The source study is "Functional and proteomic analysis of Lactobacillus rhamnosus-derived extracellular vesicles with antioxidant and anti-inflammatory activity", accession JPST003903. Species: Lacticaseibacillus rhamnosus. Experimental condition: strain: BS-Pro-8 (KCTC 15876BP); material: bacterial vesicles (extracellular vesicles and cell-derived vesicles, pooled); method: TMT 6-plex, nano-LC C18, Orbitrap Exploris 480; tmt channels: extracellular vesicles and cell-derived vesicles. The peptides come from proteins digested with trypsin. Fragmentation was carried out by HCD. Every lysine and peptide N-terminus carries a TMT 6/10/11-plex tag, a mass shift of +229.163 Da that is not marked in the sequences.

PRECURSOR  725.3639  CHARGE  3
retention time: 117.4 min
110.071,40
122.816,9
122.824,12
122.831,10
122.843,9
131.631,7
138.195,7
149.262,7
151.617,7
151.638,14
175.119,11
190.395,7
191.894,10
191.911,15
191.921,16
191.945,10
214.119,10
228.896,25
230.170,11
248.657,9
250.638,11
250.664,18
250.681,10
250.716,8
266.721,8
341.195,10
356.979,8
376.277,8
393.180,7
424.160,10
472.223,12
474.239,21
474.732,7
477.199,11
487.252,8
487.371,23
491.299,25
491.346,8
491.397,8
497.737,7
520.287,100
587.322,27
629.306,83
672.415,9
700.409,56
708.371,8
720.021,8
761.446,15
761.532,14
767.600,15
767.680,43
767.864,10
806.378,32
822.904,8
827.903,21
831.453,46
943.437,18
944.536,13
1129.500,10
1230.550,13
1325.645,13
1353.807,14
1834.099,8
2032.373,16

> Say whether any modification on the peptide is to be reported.
No reportable modification.

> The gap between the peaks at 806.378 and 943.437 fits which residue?
Between the peaks lies a gap of 137.059, matching histidine (H), for which the residue mass is 137.059.

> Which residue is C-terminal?
Arginine, i.e. R.

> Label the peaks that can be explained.
175.12 [y1 +R], 520.29 [y4 +PTF], 806.38 [y7 +GND], 943.44 [y8 +H], 472.22 [y8^2], 1129.50 [y10 +AD], 1230.55 [y11 +T], 474.24 [b2 +ED], 587.32 [b3 +L], 700.41 [b4 +L], 831.45 [b5 +M], 944.54 [b6 +I], 827.90 [b13^2], 672.42 [a4], 424.16 [int DHGN], 110.07 [immonium H], 230.17 [cleaved tag]

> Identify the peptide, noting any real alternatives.
EDLLMITADHGNDPTFR
Conf.: confident, 99%